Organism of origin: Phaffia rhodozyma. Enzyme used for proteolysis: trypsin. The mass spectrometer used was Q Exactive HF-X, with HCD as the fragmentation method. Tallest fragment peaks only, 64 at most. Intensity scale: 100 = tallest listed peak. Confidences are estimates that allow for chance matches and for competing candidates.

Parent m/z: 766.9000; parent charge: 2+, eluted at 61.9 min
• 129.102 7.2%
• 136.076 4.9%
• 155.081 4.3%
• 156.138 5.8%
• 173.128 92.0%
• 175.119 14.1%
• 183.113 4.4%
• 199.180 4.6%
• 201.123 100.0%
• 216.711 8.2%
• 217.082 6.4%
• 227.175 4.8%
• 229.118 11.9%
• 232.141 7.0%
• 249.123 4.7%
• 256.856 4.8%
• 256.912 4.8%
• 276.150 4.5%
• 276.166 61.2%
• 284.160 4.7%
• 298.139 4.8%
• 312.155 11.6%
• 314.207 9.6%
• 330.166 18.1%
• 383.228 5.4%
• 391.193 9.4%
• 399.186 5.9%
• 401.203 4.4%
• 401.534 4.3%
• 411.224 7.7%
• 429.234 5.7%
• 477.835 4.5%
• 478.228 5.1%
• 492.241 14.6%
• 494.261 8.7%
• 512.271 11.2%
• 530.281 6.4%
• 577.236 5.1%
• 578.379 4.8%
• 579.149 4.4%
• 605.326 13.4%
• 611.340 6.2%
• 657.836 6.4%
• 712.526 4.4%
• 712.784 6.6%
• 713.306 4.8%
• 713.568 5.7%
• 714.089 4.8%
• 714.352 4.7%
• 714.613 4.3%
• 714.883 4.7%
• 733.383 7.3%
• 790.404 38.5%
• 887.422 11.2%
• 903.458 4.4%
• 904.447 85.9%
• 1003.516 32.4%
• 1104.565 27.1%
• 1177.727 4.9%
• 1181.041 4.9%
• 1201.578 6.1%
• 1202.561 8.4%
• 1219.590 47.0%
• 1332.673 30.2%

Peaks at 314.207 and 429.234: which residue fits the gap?
Between the peaks lies a gap of 115.027, matching aspartate (D), for which the residue mass is 115.027.

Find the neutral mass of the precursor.
By the relation M = (m/z − 1.00728) × 2, M is 1531.785 Da.

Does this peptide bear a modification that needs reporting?
None.

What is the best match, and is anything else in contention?
TVIDTVNGQLTDTR, almost certain, 99%

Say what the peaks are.
175.119 y1 +R, 276.166 y2 +T, 391.193 y3 +D, 492.241 y4 +T, 605.326 y5 +L, 733.383 y6 +Q, 790.404 y7 +G, 904.447 y8 +N, 1003.516 y9 +V, 1104.565 y10 +T, 1219.590 y11 +D, 1332.673 y12 +I, 201.123 b2 +TV, 314.207 b3 +I, 429.234 b4 +D, 530.281 b5 +T, 887.422 y8-NH3, 1201.578 y11-H2O, 1202.561 y11-NH3, 657.836 y12-H2O++, 183.113 b2-H2O, 411.224 b4-H2O, 512.271 b5-H2O, 611.340 b6-H2O, 173.128 a2, 217.082 internal-DT, 229.118 internal-ID, 312.155 internal-IDT-H2O, 330.166 internal-IDT

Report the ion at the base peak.
The m/z 201.123 peak is b2, meaning the first 2 residues (TV), charge 1+.

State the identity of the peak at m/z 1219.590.
The peak at m/z 1219.590 comes from y11, that is, the last 11 residues (DTVNGQLTDTR), charge 1+.